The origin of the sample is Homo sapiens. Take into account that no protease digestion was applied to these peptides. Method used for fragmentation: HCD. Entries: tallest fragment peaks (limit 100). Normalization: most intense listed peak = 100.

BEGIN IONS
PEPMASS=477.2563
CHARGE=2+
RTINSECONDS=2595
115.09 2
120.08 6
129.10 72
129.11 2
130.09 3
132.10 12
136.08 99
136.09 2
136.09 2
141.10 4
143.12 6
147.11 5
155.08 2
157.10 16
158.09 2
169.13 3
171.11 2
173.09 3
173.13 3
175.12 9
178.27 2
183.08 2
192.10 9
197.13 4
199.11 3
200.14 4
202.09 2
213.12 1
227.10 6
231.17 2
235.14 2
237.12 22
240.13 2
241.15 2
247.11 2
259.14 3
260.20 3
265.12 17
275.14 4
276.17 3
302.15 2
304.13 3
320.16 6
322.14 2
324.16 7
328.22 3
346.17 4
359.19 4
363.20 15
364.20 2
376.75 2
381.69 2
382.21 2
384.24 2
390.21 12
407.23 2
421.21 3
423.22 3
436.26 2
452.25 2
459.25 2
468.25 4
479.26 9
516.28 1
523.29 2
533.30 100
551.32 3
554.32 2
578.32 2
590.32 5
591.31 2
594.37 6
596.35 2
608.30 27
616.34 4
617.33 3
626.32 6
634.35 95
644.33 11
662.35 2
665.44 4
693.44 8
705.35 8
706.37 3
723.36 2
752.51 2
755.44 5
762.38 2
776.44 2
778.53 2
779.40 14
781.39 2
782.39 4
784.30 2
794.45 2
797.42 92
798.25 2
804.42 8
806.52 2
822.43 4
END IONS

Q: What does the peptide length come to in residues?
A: It has 9 residues.

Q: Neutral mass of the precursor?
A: Result 952.498 Da; calc: (m/z − 1.00728) × 2.

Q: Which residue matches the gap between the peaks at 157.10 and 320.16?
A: The interval measures 163.06 and matches tyrosine (Y), residue mass 163.06.

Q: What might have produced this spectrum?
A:
  GVYTGLSTR	99%

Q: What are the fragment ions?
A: 175.12 y1, 276.17 y2, 363.20 y3, 533.30 y5, 634.35 y6, 797.42 y7, 157.10 b2, 320.16 b3, 421.21 b4, 591.31 b6, 158.09 y1-NH3, 259.14 y2-NH3, 346.17 y3-NH3, 516.28 y5-NH3, 616.34 y6-H2O, 390.21 y7-H2O++, 302.15 b3-H2O, 129.10 a2, 468.25 parent-H2O++, 143.12 internal GL-CO, 171.11 internal GL, 237.12 internal YT-CO, 247.11 internal YT-H2O, 265.12 internal YT, 304.13 internal YTG-H2O, 322.14 internal YTG, 359.19 internal TGLS, 129.11 R immonium, 136.08 Y immonium

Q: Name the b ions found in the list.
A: b2, b3, b4 and b6.

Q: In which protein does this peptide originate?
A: High affinity immunoglobulin epsilon receptor subunit gamma (FCER1G, P30273), residues 63 to 71.

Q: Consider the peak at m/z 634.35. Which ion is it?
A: The annotation at m/z 634.35 is y6, which stands for the last 6 residues (TGLSTR), charge 1+.